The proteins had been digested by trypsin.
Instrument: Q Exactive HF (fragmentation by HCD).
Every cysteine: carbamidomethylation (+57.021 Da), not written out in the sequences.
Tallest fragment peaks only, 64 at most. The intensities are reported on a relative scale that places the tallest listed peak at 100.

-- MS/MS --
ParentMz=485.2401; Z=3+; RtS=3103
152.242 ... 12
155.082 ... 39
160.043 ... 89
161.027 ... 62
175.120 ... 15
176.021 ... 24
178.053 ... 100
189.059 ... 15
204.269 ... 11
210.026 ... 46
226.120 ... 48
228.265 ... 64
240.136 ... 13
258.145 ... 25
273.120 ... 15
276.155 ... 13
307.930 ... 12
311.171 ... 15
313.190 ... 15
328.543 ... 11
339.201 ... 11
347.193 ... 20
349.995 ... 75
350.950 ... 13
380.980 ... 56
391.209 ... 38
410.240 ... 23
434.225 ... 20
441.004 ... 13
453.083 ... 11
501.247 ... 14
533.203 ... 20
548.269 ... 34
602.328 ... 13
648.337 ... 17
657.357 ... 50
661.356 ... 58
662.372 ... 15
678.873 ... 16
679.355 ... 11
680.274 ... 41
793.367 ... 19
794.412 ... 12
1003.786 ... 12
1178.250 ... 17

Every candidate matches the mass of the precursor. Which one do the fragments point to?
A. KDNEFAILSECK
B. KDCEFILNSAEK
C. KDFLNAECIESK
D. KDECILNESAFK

Candidate B. Series b and y, matched ions: 0 for A, 8 for B, 0 for C and 1 for D.

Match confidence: 99%
Fragment assignments: 661.36 is y6; 226.12 is b2-18; 680.27 is b5; 548.27 is y5; 258.15 is y2-18; 434.23 is y4; 347.19 is y3; 533.20 is b4; 793.37 is b6; 273.12 is int. NSA; 276.16 is y2